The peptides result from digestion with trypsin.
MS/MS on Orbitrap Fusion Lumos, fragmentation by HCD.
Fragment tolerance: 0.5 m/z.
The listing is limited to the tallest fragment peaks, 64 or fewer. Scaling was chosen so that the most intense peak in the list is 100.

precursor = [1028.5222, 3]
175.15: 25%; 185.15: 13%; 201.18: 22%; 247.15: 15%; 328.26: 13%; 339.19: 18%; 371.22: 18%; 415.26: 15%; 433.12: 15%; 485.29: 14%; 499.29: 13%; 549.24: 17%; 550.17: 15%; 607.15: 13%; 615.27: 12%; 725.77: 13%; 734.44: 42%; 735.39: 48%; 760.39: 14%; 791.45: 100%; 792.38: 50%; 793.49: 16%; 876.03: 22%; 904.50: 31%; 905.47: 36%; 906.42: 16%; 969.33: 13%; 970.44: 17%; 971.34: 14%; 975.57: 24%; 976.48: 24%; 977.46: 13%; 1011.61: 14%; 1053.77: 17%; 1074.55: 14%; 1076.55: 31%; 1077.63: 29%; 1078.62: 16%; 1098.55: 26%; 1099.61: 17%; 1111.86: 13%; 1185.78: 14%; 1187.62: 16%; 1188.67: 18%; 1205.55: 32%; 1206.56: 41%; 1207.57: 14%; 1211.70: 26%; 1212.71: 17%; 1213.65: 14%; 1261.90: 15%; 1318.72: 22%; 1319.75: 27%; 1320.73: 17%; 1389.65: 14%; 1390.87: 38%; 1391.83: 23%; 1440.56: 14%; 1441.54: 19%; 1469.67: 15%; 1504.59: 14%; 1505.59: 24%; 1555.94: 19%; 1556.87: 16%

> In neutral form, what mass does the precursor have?
The m/z less the proton mass (1.00728), all multiplied by 3, is 3082.545 Da.

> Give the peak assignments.
175.15: y1 +R | 549.24: y4 +C[Carbamidomethyl]VD | 339.19: y5(2+) +Q | 734.44: y6 +G | 791.45: y7 +G | 904.50: y8 +L | 975.57: y9 +A | 1076.55: y10 +T | 1205.55: y11 +E | 1318.72: y12 +L | 1389.65: y13 +A | 415.26: b3 +EER | 760.39: b6 +EDT | 970.44: b8 +PI | 1098.55: b9 +Q | 1211.70: b10 +L | 371.22: y3-18 | 1187.62: y11-18 | 1188.67: y11-17 | 1261.90: y23-18(2+) | 792.38: y7 M+1 | 1099.61: b9 M+1 | 1212.71: b10 M+1

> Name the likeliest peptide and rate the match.
EEREDTPIQLQELLALETALGGQC[Carbamidomethyl]VDR 90%

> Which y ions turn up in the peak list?
y1, y4, y5, y6, y7, y8, y9, y10, y11, y12 and y13.